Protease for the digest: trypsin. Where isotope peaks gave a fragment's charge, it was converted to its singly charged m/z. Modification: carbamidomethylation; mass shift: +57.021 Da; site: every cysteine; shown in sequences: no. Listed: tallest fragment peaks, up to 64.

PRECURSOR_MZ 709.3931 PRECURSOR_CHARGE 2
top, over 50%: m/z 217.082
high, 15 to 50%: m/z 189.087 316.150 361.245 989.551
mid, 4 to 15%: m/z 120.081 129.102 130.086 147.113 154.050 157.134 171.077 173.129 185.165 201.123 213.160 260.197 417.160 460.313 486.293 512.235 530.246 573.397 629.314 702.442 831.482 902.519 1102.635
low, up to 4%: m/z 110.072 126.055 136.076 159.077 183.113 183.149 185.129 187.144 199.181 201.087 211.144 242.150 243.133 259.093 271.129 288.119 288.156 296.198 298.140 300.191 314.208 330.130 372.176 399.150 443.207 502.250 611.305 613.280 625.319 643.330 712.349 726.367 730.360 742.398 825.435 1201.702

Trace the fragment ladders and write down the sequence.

The precursor appears at m/z 709.3931 with charge 2+; its neutral mass is 1416.772 Da.

Starting from water plus a proton (19.018), the y series reads from the C-terminus:
y1 147.113: +128.095 = K
y2 260.197: +113.084 = L/I
y3 361.245: +101.048 = T
y4 460.313: +99.068 = V
y5 573.397: +113.084 = L/I
y6 702.442: +129.045 = E
y7 831.482: +129.040 = E
y8 902.519: +71.037 = A
y9 989.551: +87.032 = S
y10 1102.635: +113.084 = L/I
y11 1201.702: +99.067 = V
What remains between the final y ion and the whole peptide (MH+)? 216.08 = perhaps D + T, or E + S (order unknown)

The b-ion series, read from the N-terminus, with a start of 1.007 (one proton):
b2 217.082: +216.075 = perhaps D + T, or E + S (order unknown)
b3 316.150: +99.068 = V

These steps get as far as [gap 216.075]VLSAEELVTLK, leaving the gaps open. I and L are not distinguished.

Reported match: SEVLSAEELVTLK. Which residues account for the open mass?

Gap 216.075 -> SE (216.075)
Peptide mass: 1416.771 Da (calculated).

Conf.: 99%
Assigned peaks:
| m/z | ion |
|---|---|
| 147.113 | y1+ |
| 260.197 | y2+ |
| 361.245 | y3+ |
| 460.313 | y4+ |
| 573.397 | y5+ |
| 702.442 | y6+ |
| 831.482 | y7+ |
| 902.519 | y8+ |
| 989.551 | y9+ |
| 1102.635 | y10+ |
| 1201.702 | y11+ |
| 217.082 | b2+ |
| 316.150 | b3+ |
| 129.102 | y1-H2O+ |
| 130.086 | y1-NH3+ |
| 298.140 | b3-H2O+ |
| 189.087 | a2+ |
| 288.156 | a3+ |
| 159.077 | int(SA) |
| 173.129 | int(LS-CO) |
| 183.113 | int(LS-H2O) |
| 185.165 | int(VL-CO) |
| 201.087 | int(AE) |
| 201.123 | int(LS) |
| 213.160 | int(VL) |
| 243.133 | int(EL) |
| 259.093 | int(EE) |
| 288.119 | int(SAE) |
| 296.198 | int(LVT-H2O) |
| 300.191 | int(VLS) |
| 314.208 | int(LVT) |
| 330.130 | int(AEE) |
| 372.176 | int(EEL) |
| 417.160 | int(SAEE) |